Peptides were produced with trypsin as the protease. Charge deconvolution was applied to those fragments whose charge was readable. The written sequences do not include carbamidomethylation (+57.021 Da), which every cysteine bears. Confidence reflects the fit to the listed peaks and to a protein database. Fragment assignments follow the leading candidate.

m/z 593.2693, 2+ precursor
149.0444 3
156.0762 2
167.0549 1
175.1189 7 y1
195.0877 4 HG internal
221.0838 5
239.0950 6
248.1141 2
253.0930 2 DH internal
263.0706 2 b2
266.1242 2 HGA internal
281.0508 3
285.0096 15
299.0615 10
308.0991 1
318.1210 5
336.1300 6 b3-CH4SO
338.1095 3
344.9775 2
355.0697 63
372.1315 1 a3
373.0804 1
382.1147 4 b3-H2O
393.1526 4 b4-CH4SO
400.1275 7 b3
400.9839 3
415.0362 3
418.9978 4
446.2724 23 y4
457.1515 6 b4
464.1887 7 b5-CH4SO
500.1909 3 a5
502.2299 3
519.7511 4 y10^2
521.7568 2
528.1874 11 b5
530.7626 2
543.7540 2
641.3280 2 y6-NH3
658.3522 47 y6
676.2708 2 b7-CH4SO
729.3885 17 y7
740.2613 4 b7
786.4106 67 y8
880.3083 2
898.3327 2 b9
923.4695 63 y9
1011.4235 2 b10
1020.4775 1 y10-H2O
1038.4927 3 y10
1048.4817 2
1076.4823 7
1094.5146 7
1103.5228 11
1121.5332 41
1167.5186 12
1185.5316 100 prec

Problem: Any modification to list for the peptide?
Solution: Yes. Mods: oxidation on M1.

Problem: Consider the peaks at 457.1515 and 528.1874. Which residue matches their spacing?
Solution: A difference of 71.0359 is observed; it matches alanine (A), residue mass 71.0371.

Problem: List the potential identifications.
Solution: M(+15.99)DHGAPDSAIR (0.99)

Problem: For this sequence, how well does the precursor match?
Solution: With a calculated m/z of 593.2695, the error comes to -0.3 ppm.

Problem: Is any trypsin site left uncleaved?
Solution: Count: 0.

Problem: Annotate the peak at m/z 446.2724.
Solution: The identity of the m/z 446.2724 peak is y4: the last 4 residues (SAIR), charge 1+.

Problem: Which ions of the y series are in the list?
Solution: y1, y4, y6, y7, y8, y9 and y10.